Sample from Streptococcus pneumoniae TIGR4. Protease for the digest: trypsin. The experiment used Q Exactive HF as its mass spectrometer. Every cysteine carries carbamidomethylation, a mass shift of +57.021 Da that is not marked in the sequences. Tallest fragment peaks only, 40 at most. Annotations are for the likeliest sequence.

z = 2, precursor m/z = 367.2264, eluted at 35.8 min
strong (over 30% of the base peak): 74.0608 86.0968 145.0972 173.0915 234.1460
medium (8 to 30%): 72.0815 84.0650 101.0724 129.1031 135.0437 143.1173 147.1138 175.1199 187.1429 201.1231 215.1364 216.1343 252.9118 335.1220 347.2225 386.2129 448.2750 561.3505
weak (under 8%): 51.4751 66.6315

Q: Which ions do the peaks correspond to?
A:
ion	m/z
y1 +K	147.1138
y2 +S	234.1460
y3 +L	347.2225
y4 +T	448.2750
y5 +L	561.3505
b2 +TA	173.0915
y1-H2O	129.1031
y2-H2O	216.1343
a1	74.0608
a2	145.0972
int LT-CO	187.1429
int LS	201.1231
int LT	215.1364
imm L/I	86.0968

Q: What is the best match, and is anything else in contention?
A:
* TALTLSK (confidence 98%)

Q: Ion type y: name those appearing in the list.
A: y1, y2, y3, y4 and y5.

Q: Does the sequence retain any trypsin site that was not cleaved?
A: There are none.